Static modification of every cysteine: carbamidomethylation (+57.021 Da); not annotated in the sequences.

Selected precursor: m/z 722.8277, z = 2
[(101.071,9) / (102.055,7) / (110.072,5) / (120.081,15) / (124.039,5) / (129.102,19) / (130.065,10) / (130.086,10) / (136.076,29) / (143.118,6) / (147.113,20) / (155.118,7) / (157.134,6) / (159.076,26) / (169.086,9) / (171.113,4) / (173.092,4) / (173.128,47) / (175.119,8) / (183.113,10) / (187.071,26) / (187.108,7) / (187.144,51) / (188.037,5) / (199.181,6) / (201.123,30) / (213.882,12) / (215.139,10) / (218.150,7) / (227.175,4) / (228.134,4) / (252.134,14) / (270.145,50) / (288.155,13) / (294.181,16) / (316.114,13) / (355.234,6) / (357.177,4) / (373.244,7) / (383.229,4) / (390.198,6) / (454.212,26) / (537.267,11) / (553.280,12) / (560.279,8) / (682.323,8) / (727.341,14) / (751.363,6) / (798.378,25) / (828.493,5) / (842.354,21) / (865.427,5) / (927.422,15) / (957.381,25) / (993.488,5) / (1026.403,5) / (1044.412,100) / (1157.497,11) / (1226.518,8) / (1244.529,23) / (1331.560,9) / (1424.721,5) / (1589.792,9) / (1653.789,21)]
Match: LSSISDCEVCFK
Match confidence: 99%
PTMs: only the fixed ones
Formula: C60H97N15O22S2
Calculated mass: 1443.6374 Da
Precursor error: +2.4 ppm
Share of listed intensity explained: 53%
Backbone bonds with an ion: 11 of 11
Order taken from the database: none
Matched peaks:
mz,ion
1044.412,y8
270.145,b3-H2O
173.128,a2
201.123,b2
454.212,y3
957.381,y7
1244.529,y10
842.354,y6
147.113,y1
129.102,y1-H2O
294.181,y2
120.081,immonium F
288.155,b3
553.280,y4
1157.497,y9
183.113,b2-H2O
130.086,y1-NH3
1331.560,y11
682.323,y5
1226.518,y10-H2O
102.055,immonium E
1026.403,y8-H2O
383.229,b4-H2O

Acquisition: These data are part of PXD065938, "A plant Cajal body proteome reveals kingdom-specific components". organism=Nicotiana benthamiana. Sample details: material: leaf; extract: streptavidin-enriched biotinylated proteins; treatment: biotin labelling; method: Q Exactive HF, top7; pooled peak list. Proteins were subjected to digestion with trypsin. Fragments with a clear isotope pattern were recalculated as singly charged ions.